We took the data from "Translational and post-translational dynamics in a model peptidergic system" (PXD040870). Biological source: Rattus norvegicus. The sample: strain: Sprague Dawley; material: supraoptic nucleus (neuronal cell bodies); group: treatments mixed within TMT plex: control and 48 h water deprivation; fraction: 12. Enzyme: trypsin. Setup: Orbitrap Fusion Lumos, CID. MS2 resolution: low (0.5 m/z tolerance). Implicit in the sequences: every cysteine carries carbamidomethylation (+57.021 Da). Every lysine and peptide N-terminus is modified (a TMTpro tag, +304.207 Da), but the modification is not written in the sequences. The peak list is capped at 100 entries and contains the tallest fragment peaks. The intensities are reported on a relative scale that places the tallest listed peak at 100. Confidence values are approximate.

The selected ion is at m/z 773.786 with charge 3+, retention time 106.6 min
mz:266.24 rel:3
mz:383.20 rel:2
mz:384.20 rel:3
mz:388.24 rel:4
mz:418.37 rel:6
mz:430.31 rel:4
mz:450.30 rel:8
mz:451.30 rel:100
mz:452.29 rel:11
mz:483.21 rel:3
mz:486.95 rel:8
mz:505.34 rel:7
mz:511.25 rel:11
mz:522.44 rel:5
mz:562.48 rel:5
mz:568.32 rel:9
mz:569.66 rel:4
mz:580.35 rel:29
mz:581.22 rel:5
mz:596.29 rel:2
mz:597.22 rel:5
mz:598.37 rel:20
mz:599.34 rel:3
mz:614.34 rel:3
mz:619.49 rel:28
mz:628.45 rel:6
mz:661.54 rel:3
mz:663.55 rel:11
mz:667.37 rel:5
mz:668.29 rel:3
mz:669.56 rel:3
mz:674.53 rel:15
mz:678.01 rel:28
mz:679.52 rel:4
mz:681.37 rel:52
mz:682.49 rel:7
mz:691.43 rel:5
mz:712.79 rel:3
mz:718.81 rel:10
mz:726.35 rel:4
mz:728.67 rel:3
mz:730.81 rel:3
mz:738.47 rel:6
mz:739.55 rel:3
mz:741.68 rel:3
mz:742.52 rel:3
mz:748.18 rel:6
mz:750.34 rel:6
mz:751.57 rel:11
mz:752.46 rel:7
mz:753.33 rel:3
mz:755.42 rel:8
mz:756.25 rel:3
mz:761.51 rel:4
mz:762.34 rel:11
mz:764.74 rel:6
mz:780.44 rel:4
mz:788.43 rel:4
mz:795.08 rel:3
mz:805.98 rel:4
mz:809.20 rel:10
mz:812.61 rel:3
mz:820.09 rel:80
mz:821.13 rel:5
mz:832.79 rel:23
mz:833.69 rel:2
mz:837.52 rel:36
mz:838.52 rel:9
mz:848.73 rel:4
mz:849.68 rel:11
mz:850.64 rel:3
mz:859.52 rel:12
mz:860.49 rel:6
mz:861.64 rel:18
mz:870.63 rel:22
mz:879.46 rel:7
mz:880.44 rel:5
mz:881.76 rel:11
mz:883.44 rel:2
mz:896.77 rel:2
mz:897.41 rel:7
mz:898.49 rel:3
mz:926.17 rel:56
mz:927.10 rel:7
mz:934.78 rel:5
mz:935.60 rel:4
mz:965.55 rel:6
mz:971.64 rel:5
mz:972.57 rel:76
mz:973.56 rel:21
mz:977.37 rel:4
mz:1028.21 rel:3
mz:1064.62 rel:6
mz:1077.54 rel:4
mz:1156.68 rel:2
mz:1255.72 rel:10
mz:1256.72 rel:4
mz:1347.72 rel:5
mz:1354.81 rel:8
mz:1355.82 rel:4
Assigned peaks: 418.37 b1, 451.30 y1, 452.29 y1 isotope, 505.34 b2, 580.35 y2, 581.22 y2 isotope, 619.49 b10-H2O(2+), 674.53 y10(2+), 678.01 b11(2+), 681.37 y3, 682.49 y3 isotope, 780.44 y4, 788.43 b5, 820.09 b14(2+), 837.52 y5, 838.52 y5 isotope, 859.52 b6 or y14(2+), 861.64 b15-H2O(2+), 870.63 b15(2+), 926.17 b16-H2O(2+), 965.55 y6, 972.57 b7, 973.56 b7 isotope, 1064.62 y7, 1156.68 b9, 1255.72 b10, 1256.72 b10 isotope, 1347.72 y10, 1354.81 b11, 1355.82 b11 isotope
Possible sequences:
1. LSPGEALPSVVQGVTEK (secure, 99%)
Backbone bonds with an ion: 12 of 16